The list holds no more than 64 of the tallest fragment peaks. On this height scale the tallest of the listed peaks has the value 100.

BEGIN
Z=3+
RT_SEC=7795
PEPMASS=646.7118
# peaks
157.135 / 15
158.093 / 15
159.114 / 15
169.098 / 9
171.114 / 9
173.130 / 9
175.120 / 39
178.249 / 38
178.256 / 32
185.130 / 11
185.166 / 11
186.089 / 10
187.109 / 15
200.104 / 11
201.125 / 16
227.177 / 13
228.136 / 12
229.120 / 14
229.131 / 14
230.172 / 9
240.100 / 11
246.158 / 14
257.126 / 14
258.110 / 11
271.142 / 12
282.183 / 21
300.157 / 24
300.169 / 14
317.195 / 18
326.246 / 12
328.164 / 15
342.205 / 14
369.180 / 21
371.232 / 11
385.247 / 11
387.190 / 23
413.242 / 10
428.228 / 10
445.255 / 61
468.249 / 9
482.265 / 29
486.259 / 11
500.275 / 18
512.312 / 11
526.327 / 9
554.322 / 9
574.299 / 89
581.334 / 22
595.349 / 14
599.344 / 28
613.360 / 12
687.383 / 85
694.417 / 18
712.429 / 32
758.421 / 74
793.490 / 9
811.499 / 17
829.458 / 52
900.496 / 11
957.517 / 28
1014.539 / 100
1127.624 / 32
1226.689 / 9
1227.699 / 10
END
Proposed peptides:
1. VSLADLIVLGGAAAIEQAAR (confidence 99%)
PTMs: none; Calculated mass: 1937.0946 Da; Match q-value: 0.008; Taxon: Desulfitobacterium hafniense
Peak labels:
157.135 → int. LA-CO
158.093 → y1-NH3
159.114 → a2
169.098 → b2-H2O
171.114 → int. LG
173.130 → int. SL-CO
175.120 → y1
185.130 → int. LA
186.089 → int. GGA
187.109 → b2
200.104 → int. QA
201.125 → int. SL
227.177 → int. LI
228.136 → int. LGG
229.120 → int. DL
229.131 → y2-NH3
240.100 → int. EQ-H2O
246.158 → y2
257.126 → int. GGAA
258.110 → int. EQ
271.142 → int. QAA
282.183 → b3-H2O
300.157 → int. LAD
300.169 → y3-NH3
317.195 → y3
326.246 → int. LIV
342.205 → int. DLI
371.232 → b4
387.190 → int. SLAD
413.242 → int. LADL
428.228 → y4-NH3
445.255 → y4
468.249 → b5-H2O
486.259 → b5
574.299 → y5
581.334 → b6-H2O
599.344 → b6
687.383 → y6
694.417 → b7-H2O
712.429 → b7
758.421 → y7
793.490 → b8-H2O
811.499 → b8
829.458 → y8
900.496 → y9
957.517 → y10
1014.539 → y11
1127.624 → y12
1226.689 → y13
1227.699 → y13 iso1

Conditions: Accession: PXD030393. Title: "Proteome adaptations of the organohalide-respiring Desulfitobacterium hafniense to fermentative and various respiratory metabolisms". Sample origin: Desulfitobacterium hafniense DCB-2. Sample details: strain: DCB-2; material: cells; extract: OFF-Gel peptide fraction; fraction: 01. Enzyme: trypsin. Measured on Orbitrap Fusion Lumos (HCD).